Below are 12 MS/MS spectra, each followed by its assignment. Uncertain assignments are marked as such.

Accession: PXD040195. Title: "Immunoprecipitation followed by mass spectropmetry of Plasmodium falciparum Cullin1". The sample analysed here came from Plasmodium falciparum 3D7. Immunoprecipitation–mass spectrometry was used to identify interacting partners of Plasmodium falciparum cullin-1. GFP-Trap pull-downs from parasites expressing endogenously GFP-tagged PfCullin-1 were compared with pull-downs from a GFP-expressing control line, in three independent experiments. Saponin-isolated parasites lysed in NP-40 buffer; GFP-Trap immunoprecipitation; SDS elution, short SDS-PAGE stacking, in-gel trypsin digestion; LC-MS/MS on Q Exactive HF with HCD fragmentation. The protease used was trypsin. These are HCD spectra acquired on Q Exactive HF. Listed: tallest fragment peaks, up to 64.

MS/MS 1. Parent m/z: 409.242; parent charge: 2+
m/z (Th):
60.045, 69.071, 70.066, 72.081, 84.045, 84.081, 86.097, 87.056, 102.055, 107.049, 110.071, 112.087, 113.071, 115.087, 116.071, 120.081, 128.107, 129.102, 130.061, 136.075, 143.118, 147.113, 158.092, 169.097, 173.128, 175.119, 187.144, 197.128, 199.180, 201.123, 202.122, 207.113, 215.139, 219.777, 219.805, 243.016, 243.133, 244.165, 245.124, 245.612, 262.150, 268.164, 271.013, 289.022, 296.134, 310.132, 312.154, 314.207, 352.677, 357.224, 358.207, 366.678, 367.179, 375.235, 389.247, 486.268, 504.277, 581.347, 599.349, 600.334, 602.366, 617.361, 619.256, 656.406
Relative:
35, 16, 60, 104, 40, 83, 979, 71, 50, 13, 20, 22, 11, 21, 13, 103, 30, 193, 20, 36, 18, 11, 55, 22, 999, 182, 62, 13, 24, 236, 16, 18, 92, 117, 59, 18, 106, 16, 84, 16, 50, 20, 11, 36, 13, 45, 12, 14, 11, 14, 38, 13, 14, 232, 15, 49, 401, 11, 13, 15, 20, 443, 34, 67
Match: SLIELSR (85%)
Stretches of unproven order: S1-L2
Assignments: 60.045 a1, 84.045 Imm-E-H2O, 86.097 Imm-L/I, 102.055 Imm-E, 112.087 Imm-R-NH3, 158.092 y1-NH3, 173.128 a2, 175.119 y1, 201.123 b2, 215.139 int(IE-CO), 243.133 int(IE), 245.124 y2-NH3, 262.150 y2, 314.207 b3, 357.224 y3-H2O, 358.207 y3-NH3, 375.235 y3, 486.268 y4-H2O, 504.277 y4, 599.349 y5-H2O, 600.334 y5-NH3, 617.361 y5

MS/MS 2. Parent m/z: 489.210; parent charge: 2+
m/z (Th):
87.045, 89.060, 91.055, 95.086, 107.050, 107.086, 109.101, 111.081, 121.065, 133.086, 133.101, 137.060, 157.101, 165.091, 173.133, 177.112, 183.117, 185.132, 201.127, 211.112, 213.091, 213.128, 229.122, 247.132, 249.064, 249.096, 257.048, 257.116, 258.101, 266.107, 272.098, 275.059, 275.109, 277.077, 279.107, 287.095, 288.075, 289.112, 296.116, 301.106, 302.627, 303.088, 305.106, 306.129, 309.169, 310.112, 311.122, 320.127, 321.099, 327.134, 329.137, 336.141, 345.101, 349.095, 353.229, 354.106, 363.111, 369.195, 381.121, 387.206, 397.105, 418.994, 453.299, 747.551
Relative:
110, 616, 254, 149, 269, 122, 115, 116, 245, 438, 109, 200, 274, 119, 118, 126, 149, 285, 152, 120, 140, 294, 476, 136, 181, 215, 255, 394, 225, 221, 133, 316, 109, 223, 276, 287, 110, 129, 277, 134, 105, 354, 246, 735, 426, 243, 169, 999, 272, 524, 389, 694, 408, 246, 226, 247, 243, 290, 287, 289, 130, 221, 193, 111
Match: no reliable match

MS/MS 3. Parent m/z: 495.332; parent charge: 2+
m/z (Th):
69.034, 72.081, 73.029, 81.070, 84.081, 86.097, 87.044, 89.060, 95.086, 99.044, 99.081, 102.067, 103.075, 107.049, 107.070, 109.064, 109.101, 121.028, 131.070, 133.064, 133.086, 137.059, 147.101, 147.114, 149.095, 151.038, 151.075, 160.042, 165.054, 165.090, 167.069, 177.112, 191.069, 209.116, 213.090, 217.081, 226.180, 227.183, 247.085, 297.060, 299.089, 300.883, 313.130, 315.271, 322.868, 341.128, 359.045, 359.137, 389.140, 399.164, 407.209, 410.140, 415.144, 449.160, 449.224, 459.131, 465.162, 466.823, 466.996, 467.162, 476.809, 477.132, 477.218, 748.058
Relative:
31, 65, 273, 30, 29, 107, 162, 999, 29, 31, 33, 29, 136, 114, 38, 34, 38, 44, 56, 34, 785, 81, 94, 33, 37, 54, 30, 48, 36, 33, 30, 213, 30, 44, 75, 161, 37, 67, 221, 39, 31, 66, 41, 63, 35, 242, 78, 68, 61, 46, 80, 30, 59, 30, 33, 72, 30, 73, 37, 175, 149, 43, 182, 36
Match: unidentified

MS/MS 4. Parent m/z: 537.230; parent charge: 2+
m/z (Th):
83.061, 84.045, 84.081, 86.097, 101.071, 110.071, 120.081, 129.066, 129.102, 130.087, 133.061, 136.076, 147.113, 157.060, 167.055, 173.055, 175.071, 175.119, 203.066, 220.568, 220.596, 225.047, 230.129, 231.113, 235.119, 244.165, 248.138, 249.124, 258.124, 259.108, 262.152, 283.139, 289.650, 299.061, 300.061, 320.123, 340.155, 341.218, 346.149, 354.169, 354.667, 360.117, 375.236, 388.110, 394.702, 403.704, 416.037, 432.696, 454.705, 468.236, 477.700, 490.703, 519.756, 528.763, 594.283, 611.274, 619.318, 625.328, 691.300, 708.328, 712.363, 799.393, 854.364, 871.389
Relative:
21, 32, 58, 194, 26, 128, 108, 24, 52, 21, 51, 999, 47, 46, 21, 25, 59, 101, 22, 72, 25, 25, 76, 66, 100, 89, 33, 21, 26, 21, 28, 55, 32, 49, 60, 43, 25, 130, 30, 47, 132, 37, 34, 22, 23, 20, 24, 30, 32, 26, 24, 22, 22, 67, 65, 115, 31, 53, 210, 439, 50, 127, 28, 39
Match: unidentified

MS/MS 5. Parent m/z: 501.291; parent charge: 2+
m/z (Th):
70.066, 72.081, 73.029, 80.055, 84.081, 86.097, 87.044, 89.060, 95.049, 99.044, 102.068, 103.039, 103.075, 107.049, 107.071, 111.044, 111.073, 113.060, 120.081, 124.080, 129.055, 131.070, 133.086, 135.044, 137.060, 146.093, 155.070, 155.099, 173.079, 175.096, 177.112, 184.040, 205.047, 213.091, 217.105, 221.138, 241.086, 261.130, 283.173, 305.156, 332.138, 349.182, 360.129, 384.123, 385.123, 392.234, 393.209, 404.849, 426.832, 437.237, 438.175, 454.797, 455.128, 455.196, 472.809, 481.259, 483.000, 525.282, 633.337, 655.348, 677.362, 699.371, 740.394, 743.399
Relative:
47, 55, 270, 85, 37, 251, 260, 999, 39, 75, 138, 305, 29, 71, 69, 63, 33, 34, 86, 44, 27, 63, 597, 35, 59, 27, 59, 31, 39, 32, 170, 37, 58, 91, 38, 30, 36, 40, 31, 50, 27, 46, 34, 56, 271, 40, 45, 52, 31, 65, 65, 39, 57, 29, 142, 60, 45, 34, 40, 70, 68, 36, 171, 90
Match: no reliable match

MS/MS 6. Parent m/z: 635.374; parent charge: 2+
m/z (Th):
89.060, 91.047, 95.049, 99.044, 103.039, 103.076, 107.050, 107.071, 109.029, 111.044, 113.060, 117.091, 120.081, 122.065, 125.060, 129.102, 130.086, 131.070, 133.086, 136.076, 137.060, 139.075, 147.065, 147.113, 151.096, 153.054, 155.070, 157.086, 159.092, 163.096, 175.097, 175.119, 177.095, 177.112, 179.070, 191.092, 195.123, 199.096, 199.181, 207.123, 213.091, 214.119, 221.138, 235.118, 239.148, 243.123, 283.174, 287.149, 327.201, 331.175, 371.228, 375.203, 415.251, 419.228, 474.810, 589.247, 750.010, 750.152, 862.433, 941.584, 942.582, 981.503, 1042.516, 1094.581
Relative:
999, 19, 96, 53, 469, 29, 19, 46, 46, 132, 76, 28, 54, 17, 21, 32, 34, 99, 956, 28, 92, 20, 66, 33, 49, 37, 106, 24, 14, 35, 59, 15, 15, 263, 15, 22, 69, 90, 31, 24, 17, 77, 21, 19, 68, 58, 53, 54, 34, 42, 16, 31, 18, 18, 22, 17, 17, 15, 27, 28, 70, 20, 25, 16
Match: no reliable match

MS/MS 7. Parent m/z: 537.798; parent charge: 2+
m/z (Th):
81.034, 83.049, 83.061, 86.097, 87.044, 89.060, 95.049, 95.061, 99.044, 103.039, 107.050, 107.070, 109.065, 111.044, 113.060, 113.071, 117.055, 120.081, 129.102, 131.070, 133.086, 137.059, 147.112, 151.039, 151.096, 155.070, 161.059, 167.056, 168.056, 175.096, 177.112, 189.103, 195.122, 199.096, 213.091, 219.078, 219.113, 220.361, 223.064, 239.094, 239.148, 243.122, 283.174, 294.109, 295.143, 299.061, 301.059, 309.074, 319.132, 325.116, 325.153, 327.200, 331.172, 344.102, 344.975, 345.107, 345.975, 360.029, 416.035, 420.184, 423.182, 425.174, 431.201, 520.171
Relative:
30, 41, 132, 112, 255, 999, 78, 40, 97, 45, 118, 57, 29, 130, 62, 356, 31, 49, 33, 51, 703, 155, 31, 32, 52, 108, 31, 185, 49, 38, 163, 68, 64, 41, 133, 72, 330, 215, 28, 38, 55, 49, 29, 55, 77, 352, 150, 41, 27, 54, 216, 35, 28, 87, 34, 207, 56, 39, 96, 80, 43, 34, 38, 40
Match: no peptide assigned

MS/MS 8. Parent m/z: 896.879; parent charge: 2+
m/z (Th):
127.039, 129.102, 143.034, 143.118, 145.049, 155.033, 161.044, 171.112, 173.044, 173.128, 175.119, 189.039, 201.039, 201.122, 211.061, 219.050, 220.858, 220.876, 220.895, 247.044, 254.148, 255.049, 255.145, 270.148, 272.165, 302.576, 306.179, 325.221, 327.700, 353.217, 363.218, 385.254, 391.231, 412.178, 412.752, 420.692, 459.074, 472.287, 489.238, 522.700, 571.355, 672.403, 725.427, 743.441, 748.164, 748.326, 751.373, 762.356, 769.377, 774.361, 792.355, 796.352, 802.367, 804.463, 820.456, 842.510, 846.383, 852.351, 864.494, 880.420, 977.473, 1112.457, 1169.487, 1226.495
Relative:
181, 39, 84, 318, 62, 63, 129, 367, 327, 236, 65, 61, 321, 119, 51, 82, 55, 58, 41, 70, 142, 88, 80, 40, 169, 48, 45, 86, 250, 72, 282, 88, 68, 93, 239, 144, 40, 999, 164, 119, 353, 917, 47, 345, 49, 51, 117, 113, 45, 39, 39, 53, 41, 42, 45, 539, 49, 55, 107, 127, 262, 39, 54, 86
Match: unknown

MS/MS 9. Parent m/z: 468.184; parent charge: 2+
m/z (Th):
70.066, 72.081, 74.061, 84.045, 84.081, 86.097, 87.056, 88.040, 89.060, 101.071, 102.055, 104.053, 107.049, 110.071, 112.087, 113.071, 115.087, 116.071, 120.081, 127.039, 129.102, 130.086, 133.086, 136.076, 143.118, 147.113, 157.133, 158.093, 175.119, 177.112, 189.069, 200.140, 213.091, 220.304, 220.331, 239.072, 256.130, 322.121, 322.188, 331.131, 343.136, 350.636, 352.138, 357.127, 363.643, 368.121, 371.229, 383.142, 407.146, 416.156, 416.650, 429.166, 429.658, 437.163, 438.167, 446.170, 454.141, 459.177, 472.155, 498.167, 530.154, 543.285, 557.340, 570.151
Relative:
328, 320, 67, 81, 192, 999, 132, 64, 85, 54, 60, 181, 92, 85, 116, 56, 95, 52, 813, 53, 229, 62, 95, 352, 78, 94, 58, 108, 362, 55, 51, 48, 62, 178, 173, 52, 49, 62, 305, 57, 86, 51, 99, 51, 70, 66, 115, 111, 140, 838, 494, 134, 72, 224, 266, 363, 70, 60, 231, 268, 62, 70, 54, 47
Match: unknown

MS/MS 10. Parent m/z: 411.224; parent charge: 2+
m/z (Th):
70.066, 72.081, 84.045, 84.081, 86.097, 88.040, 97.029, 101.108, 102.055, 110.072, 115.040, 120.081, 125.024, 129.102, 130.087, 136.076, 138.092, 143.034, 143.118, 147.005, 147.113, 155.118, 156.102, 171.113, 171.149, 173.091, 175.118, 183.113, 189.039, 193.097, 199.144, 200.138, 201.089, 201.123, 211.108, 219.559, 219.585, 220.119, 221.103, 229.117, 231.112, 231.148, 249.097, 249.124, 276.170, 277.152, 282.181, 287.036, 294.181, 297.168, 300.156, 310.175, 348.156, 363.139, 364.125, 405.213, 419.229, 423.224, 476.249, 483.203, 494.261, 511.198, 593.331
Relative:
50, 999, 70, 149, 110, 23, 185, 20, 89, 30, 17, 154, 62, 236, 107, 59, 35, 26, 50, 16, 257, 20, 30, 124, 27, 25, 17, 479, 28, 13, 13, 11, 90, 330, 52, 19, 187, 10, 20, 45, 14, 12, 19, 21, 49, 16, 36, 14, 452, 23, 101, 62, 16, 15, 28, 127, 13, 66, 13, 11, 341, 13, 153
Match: EVVAEFK (85%)
Stretches of unproven order: E1-V2
Assignments: 72.081 Imm-V, 84.045 Imm-E-H2O, 84.081 Imm-K-NH3, 101.108 Imm-K, 102.055 a1, 120.081 Imm-F, 129.102 y1-H2O, 130.087 y1-NH3, 143.118 int(VA-CO), 147.113 y1, 171.113 int(VA), 171.149 int(VV-CO), 173.091 int(AE-CO), 199.144 int(VV), 201.089 int(AE), 201.123 a2, 211.108 b2-H2O, 229.117 b2, 276.170 y2-H2O, 277.152 y2-NH3, 294.181 y2, 297.168 y5++, 300.156 int(VAE), 310.175 b3-H2O, 348.156 int(AEF), 405.213 y3-H2O, 423.224 y3, 476.249 y4-H2O, 494.261 y4, 593.331 y5

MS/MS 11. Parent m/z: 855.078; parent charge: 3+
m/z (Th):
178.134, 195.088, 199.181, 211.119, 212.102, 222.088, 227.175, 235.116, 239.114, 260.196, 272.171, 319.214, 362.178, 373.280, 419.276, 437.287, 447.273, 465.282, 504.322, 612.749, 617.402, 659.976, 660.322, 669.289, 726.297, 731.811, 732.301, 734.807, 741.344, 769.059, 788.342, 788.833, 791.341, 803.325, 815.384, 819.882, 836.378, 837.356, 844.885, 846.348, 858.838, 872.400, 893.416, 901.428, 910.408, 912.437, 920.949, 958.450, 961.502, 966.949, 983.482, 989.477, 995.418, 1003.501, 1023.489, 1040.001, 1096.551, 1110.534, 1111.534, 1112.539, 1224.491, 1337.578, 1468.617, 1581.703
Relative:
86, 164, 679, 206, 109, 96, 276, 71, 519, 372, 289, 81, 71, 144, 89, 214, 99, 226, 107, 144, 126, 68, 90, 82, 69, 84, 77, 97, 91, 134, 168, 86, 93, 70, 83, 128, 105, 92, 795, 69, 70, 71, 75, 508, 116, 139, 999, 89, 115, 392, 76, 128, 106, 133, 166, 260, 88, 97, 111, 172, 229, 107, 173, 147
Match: unidentified

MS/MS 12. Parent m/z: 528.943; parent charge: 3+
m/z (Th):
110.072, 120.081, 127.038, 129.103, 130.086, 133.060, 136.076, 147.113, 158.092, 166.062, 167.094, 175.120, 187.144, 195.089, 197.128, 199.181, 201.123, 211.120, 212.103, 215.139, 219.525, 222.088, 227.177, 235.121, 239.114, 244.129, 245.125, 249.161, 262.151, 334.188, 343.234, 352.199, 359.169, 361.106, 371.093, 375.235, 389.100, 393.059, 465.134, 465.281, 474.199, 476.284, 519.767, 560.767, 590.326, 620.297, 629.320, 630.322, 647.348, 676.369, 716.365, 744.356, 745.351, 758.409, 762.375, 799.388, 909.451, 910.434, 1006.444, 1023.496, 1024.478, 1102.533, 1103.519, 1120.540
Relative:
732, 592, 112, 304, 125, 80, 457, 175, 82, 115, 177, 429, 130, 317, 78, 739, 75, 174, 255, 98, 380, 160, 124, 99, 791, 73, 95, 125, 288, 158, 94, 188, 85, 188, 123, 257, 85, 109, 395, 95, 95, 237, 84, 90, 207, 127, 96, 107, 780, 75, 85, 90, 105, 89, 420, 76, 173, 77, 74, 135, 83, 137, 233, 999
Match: unassigned